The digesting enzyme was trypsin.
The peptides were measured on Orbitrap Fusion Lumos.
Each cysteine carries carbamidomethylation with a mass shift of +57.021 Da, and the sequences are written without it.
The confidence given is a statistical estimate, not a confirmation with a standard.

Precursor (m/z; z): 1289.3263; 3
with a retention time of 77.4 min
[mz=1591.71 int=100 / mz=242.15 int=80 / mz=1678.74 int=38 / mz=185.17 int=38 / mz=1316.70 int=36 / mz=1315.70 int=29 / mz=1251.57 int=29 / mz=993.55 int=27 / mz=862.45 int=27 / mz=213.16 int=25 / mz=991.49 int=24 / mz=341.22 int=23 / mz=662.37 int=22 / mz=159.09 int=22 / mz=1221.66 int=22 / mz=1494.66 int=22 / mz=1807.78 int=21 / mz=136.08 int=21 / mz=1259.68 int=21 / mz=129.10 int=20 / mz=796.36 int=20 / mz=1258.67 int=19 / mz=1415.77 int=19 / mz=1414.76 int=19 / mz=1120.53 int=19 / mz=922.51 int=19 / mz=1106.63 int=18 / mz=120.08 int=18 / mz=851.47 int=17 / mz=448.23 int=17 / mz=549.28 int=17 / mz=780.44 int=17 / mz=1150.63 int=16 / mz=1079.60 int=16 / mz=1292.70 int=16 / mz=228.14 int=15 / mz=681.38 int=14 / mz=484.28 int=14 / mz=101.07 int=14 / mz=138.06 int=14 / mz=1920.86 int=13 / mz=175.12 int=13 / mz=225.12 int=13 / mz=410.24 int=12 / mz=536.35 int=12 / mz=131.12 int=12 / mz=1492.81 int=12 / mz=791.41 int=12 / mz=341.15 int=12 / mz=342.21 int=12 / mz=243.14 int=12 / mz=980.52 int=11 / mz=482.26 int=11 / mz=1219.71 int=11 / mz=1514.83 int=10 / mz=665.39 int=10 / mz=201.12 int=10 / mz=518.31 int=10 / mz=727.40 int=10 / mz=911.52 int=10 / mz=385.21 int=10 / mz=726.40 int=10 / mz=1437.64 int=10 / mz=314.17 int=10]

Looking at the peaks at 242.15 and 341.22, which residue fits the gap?
The spacing comes out at 99.07. That corresponds to valine (V), residue mass 99.07.

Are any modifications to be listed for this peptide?
No reportable modification.

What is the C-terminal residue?
Arginine, symbol R.

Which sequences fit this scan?
LQVSIADLPGLHLYVAAAIIESPGGEMEEAELTSWR
Estimated confidence: 99%

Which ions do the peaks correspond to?
* 101.07 = imm. Q
* 136.08 = imm. Y
* 159.09 = imm. W
* 175.12 = y1
* 201.12 = int. SI
* 225.12 = b2-17
* 228.14 = int. QV
* 242.15 = b2
* 243.14 = int. IE
* 314.17 = int. AEL
* 341.15 = int. PGGE
* 341.22 = b3
* 410.24 = b4-18
* 448.23 = y3
* 518.31 = int. PGLHL
* 549.28 = y4
* 662.37 = y5
* 681.38 = int. PGLHLY
* 727.40 = b7
* 791.41 = y6
* 796.36 = y14^2+
* 862.45 = y7
* 991.49 = y8
* 1120.53 = y9
* 1251.57 = y10
* 1437.64 = y12
* 1494.66 = y13
* 1591.71 = y14
* 1678.74 = y15
* 1807.78 = y16
* 1920.86 = y17

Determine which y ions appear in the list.
y1, y3, y4, y5, y6, y7, y8, y9, y10, y12, y13, y14, y15, y16 and y17.

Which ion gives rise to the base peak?
The peak at m/z 1591.71 belongs to y14, i.e. the last 14 residues (PGGEMEEAELTSWR), charge 1+.